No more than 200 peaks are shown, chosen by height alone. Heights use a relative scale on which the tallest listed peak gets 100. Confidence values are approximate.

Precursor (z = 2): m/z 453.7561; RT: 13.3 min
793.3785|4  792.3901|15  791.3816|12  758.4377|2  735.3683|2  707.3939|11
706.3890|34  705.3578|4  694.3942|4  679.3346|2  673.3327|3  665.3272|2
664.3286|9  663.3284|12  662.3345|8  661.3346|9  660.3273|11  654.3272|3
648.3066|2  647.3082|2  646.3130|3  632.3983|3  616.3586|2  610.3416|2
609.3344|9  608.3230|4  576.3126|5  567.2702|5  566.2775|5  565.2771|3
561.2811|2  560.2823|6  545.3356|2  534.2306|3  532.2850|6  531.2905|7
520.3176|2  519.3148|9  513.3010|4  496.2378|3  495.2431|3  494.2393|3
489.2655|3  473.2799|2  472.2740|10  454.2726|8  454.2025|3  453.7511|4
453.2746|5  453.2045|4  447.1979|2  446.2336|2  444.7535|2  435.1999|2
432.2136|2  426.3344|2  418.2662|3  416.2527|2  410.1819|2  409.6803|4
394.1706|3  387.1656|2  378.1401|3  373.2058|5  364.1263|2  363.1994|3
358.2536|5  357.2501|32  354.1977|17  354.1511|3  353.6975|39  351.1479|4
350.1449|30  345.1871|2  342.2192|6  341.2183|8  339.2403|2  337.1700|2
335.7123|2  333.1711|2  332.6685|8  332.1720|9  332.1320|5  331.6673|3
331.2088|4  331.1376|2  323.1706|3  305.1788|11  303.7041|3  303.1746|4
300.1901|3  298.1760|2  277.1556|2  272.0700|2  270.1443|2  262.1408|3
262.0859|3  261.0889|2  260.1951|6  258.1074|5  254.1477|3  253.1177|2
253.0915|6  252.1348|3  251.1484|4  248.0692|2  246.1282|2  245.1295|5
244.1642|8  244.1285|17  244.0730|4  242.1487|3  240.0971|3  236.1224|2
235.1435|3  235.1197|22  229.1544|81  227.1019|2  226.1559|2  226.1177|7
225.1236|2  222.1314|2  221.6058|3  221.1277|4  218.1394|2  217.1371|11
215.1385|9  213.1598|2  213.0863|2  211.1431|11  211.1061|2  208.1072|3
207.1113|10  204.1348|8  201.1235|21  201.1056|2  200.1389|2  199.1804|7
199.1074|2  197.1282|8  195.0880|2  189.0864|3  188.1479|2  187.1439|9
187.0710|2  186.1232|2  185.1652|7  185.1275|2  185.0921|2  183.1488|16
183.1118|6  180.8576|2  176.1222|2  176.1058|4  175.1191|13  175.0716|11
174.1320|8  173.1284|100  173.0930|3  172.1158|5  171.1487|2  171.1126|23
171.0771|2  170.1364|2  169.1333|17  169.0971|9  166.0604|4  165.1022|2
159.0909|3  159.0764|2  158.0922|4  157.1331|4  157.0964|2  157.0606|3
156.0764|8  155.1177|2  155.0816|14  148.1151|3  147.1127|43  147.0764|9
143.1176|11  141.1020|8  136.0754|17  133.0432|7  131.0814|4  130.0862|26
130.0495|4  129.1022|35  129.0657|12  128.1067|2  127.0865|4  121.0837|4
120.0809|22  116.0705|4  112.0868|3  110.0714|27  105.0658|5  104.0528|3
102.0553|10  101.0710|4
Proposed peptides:
1) SLPHDPIK [99%]
Calculated monoisotopic mass: 905.4971 Da | Precursor mass error: +0.6 ppm | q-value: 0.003
Matched peaks: 147.1127 -> y1+; 260.1951 -> y2+; 357.2501 -> y3+; 472.2740 -> y4+; 609.3344 -> y5+; 706.3890 -> y6+; 353.6975 -> y6++; 201.1235 -> b2+; 298.1760 -> b3+; 647.3082 -> b6+; 129.1022 -> y1-H2O+; 130.0862 -> y1-NH3+; 339.2403 -> y3-H2O+; 345.1871 -> y6-NH3++; 183.1118 -> b2-H2O+; 173.1284 -> a2+; 444.7535 -> p-H2O++; 350.1449 -> int. PHD; 447.1979 -> int. PHDP; 560.2823 -> int. PHDPI; 110.0714 -> immonium H; 148.1151 -> y1+ isotope; 174.1320 -> a2+ isotope; 351.1479 -> int. PHD isotope; 354.1977 -> y6++ isotope; 358.2536 -> y3+ isotope; 473.2799 -> y4+ isotope; 561.2811 -> int. PHDPI isotope; 610.3416 -> y5+ isotope; 707.3939 -> y6+ isotope
Apparently also in the isolation window: IGAPAMTSR/2 at m/z 452.24, with 171.1126 -> b2+; 175.1191 -> y1+; 242.1487 -> b3+; 363.1994 -> y3+; 494.2393 -> y4+; 565.2771 -> y5+

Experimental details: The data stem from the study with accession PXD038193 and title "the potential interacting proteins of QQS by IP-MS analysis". Taxon: Arabidopsis thaliana. Sample details: material: anthers; time: flower stage 12-15; genotype: wild type; extract: anti-FLAG immunoprecipitation. Proteolysis: trypsin. Fragment spectra were generated by HCD and measured on LTQ.